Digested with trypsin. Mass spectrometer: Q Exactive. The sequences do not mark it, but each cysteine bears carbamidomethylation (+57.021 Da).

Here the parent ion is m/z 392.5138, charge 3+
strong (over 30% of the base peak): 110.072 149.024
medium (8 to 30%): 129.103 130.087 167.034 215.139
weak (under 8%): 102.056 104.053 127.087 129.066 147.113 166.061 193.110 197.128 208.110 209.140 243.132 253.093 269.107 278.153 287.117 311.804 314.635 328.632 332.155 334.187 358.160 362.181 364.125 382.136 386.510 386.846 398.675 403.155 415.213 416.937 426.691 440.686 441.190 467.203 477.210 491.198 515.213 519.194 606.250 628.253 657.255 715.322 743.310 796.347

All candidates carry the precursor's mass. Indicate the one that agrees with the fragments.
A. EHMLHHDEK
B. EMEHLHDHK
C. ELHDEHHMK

Candidate C, ELHDEHHMK.

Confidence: 99%
Ions assigned: 147.113 -> y1 | 278.153 -> y2 | 415.213 -> y3 | 208.110 -> y3^2 | 796.347 -> y6 | 398.675 -> y6^2 | 467.203 -> y7^2 | 311.804 -> y7^3 | 243.132 -> b2 | 515.213 -> b8^2 | 129.103 -> y1-H2O | 130.087 -> y1-NH3 | 332.155 -> y5-H2O^2 | 362.181 -> b3-H2O | 477.210 -> b4-H2O | 606.250 -> b5-H2O | 743.310 -> b6-H2O | 440.686 -> b7-H2O^2 | 102.056 -> a1 | 215.139 -> a2 | 386.510 -> precursor-H2O^3 | 253.093 -> internal HD | 269.107 -> internal HM | 364.125 -> internal HDE-H2O | 382.136 -> internal HDE | 519.194 -> internal HDEH | 104.053 -> M immonium | 110.072 -> H immonium